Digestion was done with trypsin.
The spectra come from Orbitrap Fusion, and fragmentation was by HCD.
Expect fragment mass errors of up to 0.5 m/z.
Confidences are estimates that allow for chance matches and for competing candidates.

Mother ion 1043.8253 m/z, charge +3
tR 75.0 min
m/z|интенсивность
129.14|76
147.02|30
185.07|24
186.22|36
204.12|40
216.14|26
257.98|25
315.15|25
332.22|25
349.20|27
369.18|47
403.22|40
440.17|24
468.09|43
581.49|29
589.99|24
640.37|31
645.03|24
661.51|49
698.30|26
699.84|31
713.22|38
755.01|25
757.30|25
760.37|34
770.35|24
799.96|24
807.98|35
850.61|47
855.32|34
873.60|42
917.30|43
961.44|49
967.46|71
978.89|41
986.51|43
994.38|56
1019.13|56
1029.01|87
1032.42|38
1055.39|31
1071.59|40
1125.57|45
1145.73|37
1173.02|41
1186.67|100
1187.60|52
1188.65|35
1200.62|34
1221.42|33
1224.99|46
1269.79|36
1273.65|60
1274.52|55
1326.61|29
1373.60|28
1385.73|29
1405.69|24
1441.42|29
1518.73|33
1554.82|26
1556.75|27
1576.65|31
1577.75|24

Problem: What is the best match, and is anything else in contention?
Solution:
#1 SSGHVPDAQDVQGYISSQSPESIVEEAQGK (confidence 99%)

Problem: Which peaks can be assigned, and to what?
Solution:
204.12,y2
332.22,y3
403.22,y4
661.51,y6
760.37,y7
873.60,y8
1186.67,y11
1273.65,y12
1019.13,y19²⁺
369.18,b4
185.07,b4²⁺
468.09,b5
994.38,b10
1221.42,b12
1554.82,b15
129.14,y1-H2O
186.22,y2-H2O
315.15,y3-NH3
147.02,y1 or a2
440.17,b9²⁺ or a5
1187.60,y11+i
1274.52,y12+i